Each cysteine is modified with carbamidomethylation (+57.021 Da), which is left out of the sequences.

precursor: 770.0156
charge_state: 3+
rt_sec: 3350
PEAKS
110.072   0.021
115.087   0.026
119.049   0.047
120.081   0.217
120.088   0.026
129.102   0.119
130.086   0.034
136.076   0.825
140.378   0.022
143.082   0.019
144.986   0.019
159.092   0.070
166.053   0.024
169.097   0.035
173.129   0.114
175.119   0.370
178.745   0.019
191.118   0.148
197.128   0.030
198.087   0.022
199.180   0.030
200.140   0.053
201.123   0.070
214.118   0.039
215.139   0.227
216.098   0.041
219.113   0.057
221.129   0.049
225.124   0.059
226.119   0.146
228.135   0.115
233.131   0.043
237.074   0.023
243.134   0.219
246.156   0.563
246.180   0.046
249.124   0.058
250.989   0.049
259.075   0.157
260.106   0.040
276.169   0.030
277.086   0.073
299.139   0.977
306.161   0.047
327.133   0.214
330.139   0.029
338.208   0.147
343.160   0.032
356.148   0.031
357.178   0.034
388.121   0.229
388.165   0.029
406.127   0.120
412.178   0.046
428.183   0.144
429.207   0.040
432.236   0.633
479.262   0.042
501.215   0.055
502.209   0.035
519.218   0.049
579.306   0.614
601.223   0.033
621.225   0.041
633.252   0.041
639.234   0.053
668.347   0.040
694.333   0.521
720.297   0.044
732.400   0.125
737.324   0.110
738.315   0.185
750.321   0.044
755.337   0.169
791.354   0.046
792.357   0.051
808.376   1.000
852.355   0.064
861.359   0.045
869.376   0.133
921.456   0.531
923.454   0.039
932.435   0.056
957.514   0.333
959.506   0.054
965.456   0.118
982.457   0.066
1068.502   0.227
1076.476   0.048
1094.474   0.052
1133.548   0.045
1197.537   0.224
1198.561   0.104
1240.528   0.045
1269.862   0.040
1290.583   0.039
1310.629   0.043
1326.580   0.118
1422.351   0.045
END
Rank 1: YYTGGNVNLEEM(ox)LNDFWAR (prob. 99%)
Modifications: oxidation on M12
Formula: C103H146N26O33S
Calculated mass: 2307.0266 Da
Matched intensity: 74%
Cleavages seen: 14 of 18
Protein: Glypican-6 (GPC6, Q9Y625)
Position in protein: 149-167
Organism: Homo sapiens
Measured neutral mass: 2307.025 Da
Matched peaks:
808.38 → y6
299.14 → a2
136.08 → immonium Y
432.24 → y3
579.31 → y4
246.16 → y2
921.46 → y7
694.33 → y5
175.12 → y1
388.12 → EEM(ox)-H2O internal
215.14 → LE-CO internal
1068.50 → y8
1197.54 → y9
243.13 → LE internal
120.08 → immonium F
327.13 → b2
738.32 → b7-NH3
755.34 → b7
259.08 → EM(ox)-H2O internal
428.18 → b3
869.38 → b8
406.13 → EEM(ox) internal
1326.58 → y10
228.14 → NL internal
737.32 → b7-H2O
277.09 → EM(ox) internal
159.09 → immonium W
982.46 → b9
852.36 → b8-NH3
225.12 → LE-H2O internal
639.23 → b6-NH3
200.14 → NL-CO internal
1094.47 → b10-NH3
791.35 → y6-NH3
216.10 → TGG internal
214.12 → NV internal
357.18 → NLE internal
343.16 → LND internal
330.14 → TGGN internal
198.09 → TGG-H2O internal

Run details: The sample was taken from Homo sapiens. enzyme=trypsin. The experiment used HCD for fragmentation.